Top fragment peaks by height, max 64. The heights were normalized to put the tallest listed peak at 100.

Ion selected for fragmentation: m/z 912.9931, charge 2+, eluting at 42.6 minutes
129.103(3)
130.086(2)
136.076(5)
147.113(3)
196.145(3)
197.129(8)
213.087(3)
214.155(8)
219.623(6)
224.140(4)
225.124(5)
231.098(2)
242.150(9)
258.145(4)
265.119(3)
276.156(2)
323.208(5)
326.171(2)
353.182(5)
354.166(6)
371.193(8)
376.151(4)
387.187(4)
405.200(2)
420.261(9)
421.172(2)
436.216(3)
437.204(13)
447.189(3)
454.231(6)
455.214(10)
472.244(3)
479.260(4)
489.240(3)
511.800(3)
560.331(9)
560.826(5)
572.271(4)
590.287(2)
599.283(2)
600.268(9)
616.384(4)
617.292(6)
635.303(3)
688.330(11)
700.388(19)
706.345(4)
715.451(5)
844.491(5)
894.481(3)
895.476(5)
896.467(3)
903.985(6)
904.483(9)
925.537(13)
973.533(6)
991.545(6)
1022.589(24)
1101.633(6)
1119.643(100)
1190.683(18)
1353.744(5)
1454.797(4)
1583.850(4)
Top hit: QLETYAPPPKPVVEEK
Certainty: very strong
Modified residues: none
Elemental formula: C84H133N19O26
Calculated monoisotopic mass: 1823.9669 Da
Share of listed intensity explained: 79%
From protein: Titin (sls, Q9I7U4)
Residues the ladder does not order: Q1-L2, P9-K10, P11-V13
Fragment assignments:
ion	m/z
y1	147.113
y2	276.156
y3	405.200
y6	700.388
y8	925.537
y9	1022.589
y9^2+	511.800
y10	1119.643
y10^2+	560.331
y11	1190.683
y12	1353.744
y13	1454.797
y14	1583.850
b2	242.150
b3	371.193
b4	472.244
b5	635.303
b6	706.345
y1-H2O	129.103
y1-NH3	130.086
y2-H2O	258.145
y3-H2O	387.187
y10-H2O	1101.633
b2-H2O	224.140
b2-NH3	225.124
b3-H2O	353.182
b3-NH3	354.166
b4-H2O	454.231
b4-NH3	455.214
b5-H2O	617.292
b6-H2O	688.330
a2	214.155
precursor-H2O^2+	903.985
precursor-NH3^2+	904.483
int. PV	197.129
int. ET-H2O	213.087
int. ET	231.098
int. TY	265.119
int. PPK	323.208
int. PPPK	420.261
int. PPPKPV	616.384
Y immonium	136.076

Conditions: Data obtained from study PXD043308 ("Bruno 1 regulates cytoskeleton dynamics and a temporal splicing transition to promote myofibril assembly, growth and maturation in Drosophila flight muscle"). The material is from Drosophila melanogaster. Sample details: material: flight muscle. The enzyme used for digestion was trypsin. The fragmentation method was HCD, and the measurements were made on Q Exactive HF.